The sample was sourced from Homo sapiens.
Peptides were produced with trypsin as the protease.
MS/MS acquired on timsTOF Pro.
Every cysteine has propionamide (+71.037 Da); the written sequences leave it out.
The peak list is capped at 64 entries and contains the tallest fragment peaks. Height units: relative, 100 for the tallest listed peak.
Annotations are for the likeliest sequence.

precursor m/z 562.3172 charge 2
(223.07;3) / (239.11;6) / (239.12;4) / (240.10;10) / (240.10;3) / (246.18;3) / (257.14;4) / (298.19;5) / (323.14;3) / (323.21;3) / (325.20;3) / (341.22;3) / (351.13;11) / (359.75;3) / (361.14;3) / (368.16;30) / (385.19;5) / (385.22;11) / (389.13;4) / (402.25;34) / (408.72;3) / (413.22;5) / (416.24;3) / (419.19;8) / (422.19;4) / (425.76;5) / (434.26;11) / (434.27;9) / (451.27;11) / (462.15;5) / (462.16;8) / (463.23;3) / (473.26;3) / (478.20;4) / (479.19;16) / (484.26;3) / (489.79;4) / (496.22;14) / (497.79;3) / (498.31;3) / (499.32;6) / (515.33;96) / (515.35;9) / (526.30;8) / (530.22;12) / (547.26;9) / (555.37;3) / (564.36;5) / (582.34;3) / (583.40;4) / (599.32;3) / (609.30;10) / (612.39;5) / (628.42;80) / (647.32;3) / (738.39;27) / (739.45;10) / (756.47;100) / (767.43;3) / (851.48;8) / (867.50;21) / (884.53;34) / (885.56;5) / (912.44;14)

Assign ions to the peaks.
402.25 = y3 +NLR, 515.33 = y4 +L, 628.42 = y5 +L, 756.47 = y6 +Q, 884.53 = y7 +Q, 240.10 = b2 +[-17.0265]-QQ, 368.16 = b3 +Q, 496.22 = b4 +Q, 609.30 = b5 +L, 385.22 = y3-NH3, 498.31 = y4-NH3, 739.45 = y6-NH3, 867.50 = y7-NH3, 434.26 = y7-NH3++, 223.07 = b2-NH3, 351.13 = b3-NH3, 478.20 = b4-H2O, 479.19 = b4-NH3

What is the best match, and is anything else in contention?
* [-17.0265]-QQQQLLNLR 0.99

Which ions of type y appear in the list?
y3, y4, y5, y6 and y7.

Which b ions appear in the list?
b2, b3, b4 and b5.

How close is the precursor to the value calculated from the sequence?
That is an error of +4.7 ppm, since the calculated m/z is 562.3146.

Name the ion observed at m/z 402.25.
m/z 402.25 is identified as y3, representing the last 3 residues (NLR), charge 1+.